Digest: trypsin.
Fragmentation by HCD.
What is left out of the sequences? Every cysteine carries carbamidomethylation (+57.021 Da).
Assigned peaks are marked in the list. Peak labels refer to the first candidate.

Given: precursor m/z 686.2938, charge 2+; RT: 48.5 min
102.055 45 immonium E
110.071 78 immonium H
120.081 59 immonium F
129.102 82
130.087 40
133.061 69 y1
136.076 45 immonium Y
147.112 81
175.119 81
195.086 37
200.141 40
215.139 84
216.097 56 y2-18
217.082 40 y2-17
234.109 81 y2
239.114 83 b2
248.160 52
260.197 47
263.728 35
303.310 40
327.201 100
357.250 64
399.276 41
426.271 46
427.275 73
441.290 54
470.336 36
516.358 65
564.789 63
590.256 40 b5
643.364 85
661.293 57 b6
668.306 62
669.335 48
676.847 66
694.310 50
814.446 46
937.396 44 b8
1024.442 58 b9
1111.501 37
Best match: THSTYAFESNTN 99%
Modifications: none
Formula: C58H82N16O23
Matched intensity: 33%
Cleavages seen: 7 of 11
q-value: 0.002
Neutral mass: 1370.573 Da
Order not shown by the fragments: T1-H2, S3-Y5, F7-E8